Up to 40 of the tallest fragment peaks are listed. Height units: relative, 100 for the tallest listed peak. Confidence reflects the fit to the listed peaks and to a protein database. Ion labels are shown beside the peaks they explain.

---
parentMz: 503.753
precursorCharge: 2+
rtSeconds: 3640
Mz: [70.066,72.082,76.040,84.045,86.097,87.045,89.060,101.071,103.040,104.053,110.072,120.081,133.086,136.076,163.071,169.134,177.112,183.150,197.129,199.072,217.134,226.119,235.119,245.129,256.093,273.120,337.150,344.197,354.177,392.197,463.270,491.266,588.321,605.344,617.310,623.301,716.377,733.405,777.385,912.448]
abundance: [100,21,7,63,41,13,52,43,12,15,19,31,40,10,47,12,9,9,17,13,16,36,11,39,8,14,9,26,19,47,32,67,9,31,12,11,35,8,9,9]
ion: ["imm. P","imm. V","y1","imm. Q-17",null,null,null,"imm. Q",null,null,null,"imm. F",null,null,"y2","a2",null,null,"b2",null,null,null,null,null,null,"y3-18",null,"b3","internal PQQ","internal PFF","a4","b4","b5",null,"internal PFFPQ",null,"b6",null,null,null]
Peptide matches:
#1 VPFFPQQSG | 99%
Modifications: none
Chemical formula: C48H67N11O13
Matched intensity: 59%
Cleavages seen: 7 of 8
Protein: Ameloblastin (AMBN, Q9NP70)
Protein positions: 27-35
Protein's organism: Homo sapiens
Observed mass: 1005.491 Da
Order taken from the database: V1-P2

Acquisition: The sample was prepared from Homo sapiens. Conditions of this sample: material: tooth enamel (archaeological remains). Protease treatment was omitted before the peptides were measured. Instrument of acquisition: Q Exactive.